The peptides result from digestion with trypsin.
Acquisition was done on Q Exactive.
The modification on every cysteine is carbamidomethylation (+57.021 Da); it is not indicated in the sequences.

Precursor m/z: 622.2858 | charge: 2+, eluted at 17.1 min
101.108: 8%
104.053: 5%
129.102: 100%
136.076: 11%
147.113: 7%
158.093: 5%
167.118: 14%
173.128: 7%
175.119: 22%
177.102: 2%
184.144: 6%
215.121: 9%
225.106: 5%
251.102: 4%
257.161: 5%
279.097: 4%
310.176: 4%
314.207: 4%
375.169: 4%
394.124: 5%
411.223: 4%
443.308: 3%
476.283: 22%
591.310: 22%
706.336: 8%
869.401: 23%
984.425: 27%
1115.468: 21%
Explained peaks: y8 at 984.425, y7 at 869.401, y5 at 591.310, y4 at 476.283, y1 at 175.119, y9 at 1115.468, immonium Y at 136.076, a1 at 101.108, y6 at 706.336, immonium M at 104.053, y1-NH3 at 158.093, y2-NH3 at 257.161, int(DYD) at 394.124, b3 at 375.169, int(DY) at 279.097, int(DY-CO) at 251.102
Shortlist: {"KMDYDDTTVR": 0.99}
PTMs: none; Calculated monoisotopic mass: 1242.5551 Da; Error: +1.6 ppm; Share of listed intensity explained: 54%; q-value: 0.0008